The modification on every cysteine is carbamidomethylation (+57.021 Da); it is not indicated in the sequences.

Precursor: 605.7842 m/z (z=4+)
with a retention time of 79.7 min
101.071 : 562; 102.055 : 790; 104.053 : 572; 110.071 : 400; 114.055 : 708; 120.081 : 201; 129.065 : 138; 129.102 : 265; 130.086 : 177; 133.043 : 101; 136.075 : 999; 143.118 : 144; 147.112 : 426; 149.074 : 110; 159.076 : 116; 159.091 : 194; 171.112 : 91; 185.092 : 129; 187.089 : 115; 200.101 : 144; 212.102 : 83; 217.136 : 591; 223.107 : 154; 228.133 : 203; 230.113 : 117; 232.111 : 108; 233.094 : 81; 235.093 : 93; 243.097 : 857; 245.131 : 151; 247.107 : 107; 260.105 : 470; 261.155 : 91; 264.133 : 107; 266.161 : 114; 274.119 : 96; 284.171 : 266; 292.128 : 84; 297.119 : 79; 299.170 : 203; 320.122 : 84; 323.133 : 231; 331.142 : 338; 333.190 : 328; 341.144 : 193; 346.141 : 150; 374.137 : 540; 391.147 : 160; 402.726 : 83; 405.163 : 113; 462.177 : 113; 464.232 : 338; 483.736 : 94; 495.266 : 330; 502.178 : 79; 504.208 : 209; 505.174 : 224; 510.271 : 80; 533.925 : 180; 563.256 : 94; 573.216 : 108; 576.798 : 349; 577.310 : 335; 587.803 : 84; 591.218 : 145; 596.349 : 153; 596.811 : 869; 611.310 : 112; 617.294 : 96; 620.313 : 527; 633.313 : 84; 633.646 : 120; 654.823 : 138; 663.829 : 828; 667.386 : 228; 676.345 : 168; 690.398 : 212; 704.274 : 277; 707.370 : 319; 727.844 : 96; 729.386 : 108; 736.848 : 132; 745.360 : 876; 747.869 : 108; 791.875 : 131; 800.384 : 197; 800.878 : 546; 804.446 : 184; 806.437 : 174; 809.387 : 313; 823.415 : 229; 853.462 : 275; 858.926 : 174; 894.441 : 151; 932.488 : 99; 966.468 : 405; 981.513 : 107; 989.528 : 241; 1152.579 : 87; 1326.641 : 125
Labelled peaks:
y1 +K	147.11
y2 +H	284.17
y5 +ALQ	596.35
y6 +A	667.39
y7 +H	804.45
y7++	402.73
y10 +GGA	989.53
y10++	495.27
y11 +Y	1152.58
y11++	576.80
y12++ +S	620.31
y13 +S	1326.64
y13++	663.83
y14++ +Y	745.36
y15++ +Q	809.39
y16++ +V	858.93
y17++ +A	894.44
b1 +(+42.01)-A	114.06
b2 +E	243.10
b3 +M	374.14
b4 +M	505.17
b6 +QA	704.27
y1-H2O	129.10
y1-NH3	130.09
y2-H2O	266.16
y12-H2O++	611.31
y13-H2O++	654.82
y14-NH3++	736.85
y15-H2O++	800.38
y15-NH3++	800.88
a3	346.14
internal-GA	129.07
internal-AV-CO	143.12
internal-AV	171.11
internal-QA	200.10
internal-VQ	228.13
internal-MQ-CO	232.11
internal-MQ	260.11
internal-QY-CO	264.13
internal-QY	292.13
internal-QAV	299.17
internal-MQA	331.14
internal-MMQ	391.15
imm Q	101.07
imm E	102.06
imm M	104.05
imm H	110.07
imm Y	136.08
Peptide call: (+42.01)-AEMMQAVQYSSYGGAHAALQHK
Estimated probability: 99%
Intensity explained: 63%; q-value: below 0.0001; Organism: Marchantia polymorpha

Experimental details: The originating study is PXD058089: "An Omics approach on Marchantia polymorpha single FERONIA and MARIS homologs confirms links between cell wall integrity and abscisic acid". In terms of species, the sample is from Marchantia polymorpha. Experimental condition: run type: fraction series; material: thallus with rhizoids; pooled conditions: Tak-1, Tak-2, Mpfer-1, Mpmri-1; extract: strong cation exchange fractionation; fraction: SCX fraction 8. Digestion: trypsin. Spectra from Q Exactive Plus, fragmentation method HCD.